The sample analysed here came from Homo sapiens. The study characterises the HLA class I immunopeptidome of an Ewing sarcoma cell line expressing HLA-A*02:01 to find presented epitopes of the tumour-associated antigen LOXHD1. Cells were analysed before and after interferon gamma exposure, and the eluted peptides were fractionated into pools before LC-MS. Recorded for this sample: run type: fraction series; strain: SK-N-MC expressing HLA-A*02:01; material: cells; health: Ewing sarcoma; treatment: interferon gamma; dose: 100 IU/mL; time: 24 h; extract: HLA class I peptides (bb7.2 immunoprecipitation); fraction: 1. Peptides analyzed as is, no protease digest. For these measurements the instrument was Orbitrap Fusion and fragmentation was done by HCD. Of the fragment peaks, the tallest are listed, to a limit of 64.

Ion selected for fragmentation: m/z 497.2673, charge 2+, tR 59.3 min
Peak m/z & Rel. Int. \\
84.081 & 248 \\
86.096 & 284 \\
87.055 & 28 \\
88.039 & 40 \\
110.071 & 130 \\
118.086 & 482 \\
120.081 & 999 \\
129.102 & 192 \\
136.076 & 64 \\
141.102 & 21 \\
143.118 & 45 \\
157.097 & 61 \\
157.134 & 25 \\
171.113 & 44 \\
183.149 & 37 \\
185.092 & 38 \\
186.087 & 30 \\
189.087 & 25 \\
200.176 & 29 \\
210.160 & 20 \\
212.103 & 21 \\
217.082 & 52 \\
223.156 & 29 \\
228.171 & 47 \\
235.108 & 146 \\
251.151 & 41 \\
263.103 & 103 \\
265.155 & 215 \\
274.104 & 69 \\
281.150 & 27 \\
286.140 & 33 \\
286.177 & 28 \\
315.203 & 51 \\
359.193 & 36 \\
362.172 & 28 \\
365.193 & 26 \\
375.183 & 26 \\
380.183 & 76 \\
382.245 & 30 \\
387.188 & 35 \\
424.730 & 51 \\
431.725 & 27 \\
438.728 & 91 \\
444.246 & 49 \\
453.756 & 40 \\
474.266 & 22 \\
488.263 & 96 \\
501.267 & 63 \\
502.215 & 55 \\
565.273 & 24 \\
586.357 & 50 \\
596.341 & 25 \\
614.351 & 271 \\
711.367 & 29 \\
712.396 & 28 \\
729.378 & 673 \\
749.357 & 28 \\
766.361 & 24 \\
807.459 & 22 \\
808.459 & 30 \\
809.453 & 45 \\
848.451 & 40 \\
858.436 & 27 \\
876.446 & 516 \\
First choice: KVSEGIDFV
Conf.: 0.99
Modified residues: none; Formula: C45H72N10O15; Calculated monoisotopic mass: 992.5179 Da; Matched intensity: 80%; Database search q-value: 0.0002; Source protein: General transcription and DNA repair factor IIH helicase subunit XPD (ERCC2, P18074); Taxon: Homo sapiens; Observed mass: 992.520 Da; Order taken from the database: K1-V2
Fragment ions: 118.086 is y1+, 265.155 is y2+, 380.183 is y3+, 766.361 is y7+, 228.171 is b2+, 315.203 is b3+, 444.246 is b4+, 501.267 is b5+, 614.351 is b6+, 729.378 is b7+, 365.193 is b7++, 876.446 is b8+, 438.728 is b8++, 362.172 is y3-H2O+, 210.160 is b2-H2O+, 596.341 is b6-H2O+, 711.367 is b7-H2O+, 858.436 is b8-H2O+, 200.176 is a2+, 586.357 is a6+, 848.451 is a8+, 488.263 is parent-H2O++, 143.118 is internal-GI-CO, 171.113 is internal-GI, 189.087 is internal-SE-CO, 217.082 is internal-SE, 235.108 is internal-DF-CO, 263.103 is internal-DF, 274.104 is internal-SEG, 286.140 is internal-GID, 387.188 is internal-SEGI, 84.081 is immonium K-NH3, 86.096 is immonium L/I, 88.039 is immonium D, 120.081 is immonium F